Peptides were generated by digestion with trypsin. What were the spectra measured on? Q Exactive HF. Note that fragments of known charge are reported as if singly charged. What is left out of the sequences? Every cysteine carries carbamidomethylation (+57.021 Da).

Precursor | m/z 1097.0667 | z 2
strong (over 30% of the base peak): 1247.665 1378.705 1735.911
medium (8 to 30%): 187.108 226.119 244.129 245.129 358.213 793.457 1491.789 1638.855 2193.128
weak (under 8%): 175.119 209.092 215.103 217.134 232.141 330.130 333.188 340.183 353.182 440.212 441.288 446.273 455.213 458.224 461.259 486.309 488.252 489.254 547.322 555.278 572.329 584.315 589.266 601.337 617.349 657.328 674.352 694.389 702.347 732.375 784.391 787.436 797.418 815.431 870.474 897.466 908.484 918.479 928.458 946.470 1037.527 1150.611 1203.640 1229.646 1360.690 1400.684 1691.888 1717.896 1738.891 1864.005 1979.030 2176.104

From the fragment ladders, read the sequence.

Given a precursor m/z of 1097.0667 and a charge of 2+, the neutral mass equals 2192.119 Da.

y-ion ladder, read starting at the C-terminus, from H2O plus a proton (19.018):
y1 175.119: +156.101 = R
y2 232.141: +57.022 = G
y3 333.188: +101.047 = T
y4 446.273: +113.085 = L/I
y5 547.322: +101.049 = T
y6 694.389: +147.067 = F
y7 793.457: +99.068 = V
y8 908.484: +115.027 = D
y9 1037.527: +129.043 = E
y10 1150.611: +113.084 = L/I
y11 1247.665: +97.054 = P
y12 1378.705: +131.040 = M
y13 1491.789: +113.084 = L/I
y14 1638.855: +147.066 = F
y15 1735.911: +97.056 = P
y16 1864.005: +128.094 = K
y17 1979.030: +115.025 = D
Gap from the last y ion to MH+: 214.10 = maybe D + V; order not shown

We read the b series from the N-terminus, starting from a proton (1.007):
b2 215.103: +214.096 = maybe D + V; order not shown
b3 330.130: +115.027 = D
b4 458.224: +128.094 = K
b5 555.278: +97.054 = P
b6 702.347: +147.069 = F
b7 815.431: +113.084 = L/I
b8 946.470: +131.039 = M
b? 1400.684: +454.214 = residues left unassigned

These steps get as far as <214.096>DKPFLMPLEDVFTLTGR, leaving the gaps open. L is written for L/I.

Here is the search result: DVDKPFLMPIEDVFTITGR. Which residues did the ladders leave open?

214.096: DV, 214.095 by calculation
The peptide's calculated mass is 2192.119 Da.

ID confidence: 99%
Interpreted peaks:
- 175.12: y1
- 187.11: a2
- 215.10: b2
- 217.13: int(PF-CO)
- 232.14: y2
- 244.13: int(DK)
- 245.13: int(PF)
- 330.13: b3
- 333.19: y3
- 358.21: int(PFL)
- 440.21: b4-H2O
- 446.27: y4
- 455.21: int(PIED)
- 458.22: b4
- 486.31: int(KPFL)
- 488.25: int(DKPF)
- 489.25: int(PFLM)
- 547.32: y5
- 555.28: b5
- 674.35: a6
- 694.39: y6
- 702.35: b6
- 787.44: a7
- 793.46: y7
- 797.42: b7-H2O
- 815.43: b7
- 908.48: y8
- 918.48: a8
- 928.46: b8-H2O
- 946.47: b8
- 1037.53: y9
- 1150.61: y10
- 1229.65: y11-H2O
- 1247.67: y11
- 1360.69: y12-H2O
- 1378.71: y12
- 1400.68: b12
- 1491.79: y13
- 1638.86: y14
- 1717.90: y15-H2O
- 1735.91: y15
- 1864.01: y16
- 1979.03: y17
- 2193.13: prec